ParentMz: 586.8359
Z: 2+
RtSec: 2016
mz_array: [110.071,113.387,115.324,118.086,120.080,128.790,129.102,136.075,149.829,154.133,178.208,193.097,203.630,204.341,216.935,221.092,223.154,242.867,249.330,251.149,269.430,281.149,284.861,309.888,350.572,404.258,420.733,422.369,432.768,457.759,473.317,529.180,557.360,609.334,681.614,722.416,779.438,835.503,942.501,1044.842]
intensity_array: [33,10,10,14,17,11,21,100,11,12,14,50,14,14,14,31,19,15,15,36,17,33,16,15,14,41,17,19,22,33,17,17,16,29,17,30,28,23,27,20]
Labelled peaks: 118.086 -> y1, 281.149 -> y2, 251.149 -> b2, 609.334 -> b5, 722.416 -> b6, 835.503 -> b7, 223.154 -> a2, 110.071 -> immonium H, 136.075 -> immonium Y
Possible sequences:
  HIKTEIIGYV [0.99]
Modifications: none
Molecular formula: C55H89N13O15
Calculated monoisotopic mass: 1171.6601 Da
Intensity explained: 35%
Protein: ABC transporter, ATPase subunit (Fjoh_3986, A5FCR6)
Precursor neutral mass: 1171.657 Da
Residues the ladder does not order: H1-I2, K3-E5

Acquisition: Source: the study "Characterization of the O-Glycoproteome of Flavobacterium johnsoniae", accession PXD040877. In terms of species, the sample is from Flavobacterium johnsoniae UW101. Conditions of this sample: strain: UW101; extract: SDS-PAGE gel bands, trypsin digest. Proteins were digested with trypsin. Acquisition was done on Orbitrap Fusion Lumos.